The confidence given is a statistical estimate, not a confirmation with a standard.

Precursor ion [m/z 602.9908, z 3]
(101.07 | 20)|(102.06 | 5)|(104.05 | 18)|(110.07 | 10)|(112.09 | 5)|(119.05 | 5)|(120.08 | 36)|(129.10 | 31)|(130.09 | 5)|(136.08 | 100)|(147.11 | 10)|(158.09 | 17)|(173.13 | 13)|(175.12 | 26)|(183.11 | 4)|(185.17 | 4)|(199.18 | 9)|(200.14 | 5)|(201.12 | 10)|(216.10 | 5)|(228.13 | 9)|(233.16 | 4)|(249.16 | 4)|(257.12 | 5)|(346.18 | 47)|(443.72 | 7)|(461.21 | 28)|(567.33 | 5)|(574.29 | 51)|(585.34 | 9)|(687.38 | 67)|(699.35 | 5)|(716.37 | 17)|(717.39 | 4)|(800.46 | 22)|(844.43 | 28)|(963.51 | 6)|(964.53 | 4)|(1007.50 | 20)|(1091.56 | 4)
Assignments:
* 175.12 = y1
* 346.18 = y3
* 461.21 = y4
* 574.29 = y5
* 687.38 = y6
* 800.46 = y7
* 585.34 = b6
* 716.37 = b7
* 844.43 = b8
* 1007.50 = b9
* 158.09 = y1-NH3
* 567.33 = b6-H2O
* 699.35 = b7-NH3
* 200.14 = VQ-CO internal
* 228.13 = VQ internal
* 101.07 = imm(Q)
* 104.05 = imm(M)
* 112.09 = imm(R-NH3)
* 136.08 = imm(Y)
Candidates, best first:
1. KGAVQTMQYLIIDNGR | 99%
Explained intensity: 73% | Backbone bonds with an ion: 9 of 15 | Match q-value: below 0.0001

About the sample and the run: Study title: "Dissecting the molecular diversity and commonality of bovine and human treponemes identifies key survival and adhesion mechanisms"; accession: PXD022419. Comparative genomics of bovine digital dermatitis treponemes, human treponemes and a bovine gastrointestinal treponeme, supported by shotgun proteomics of the sequenced strains grown in routine culture. Proteomes were used to confirm expression of genes unique to bovine strains, such as the phosphate utilisation cluster and the mannuronic acid sugar pathway. The peptides come from proteins digested with trypsin. These spectra were measured on Q Exactive.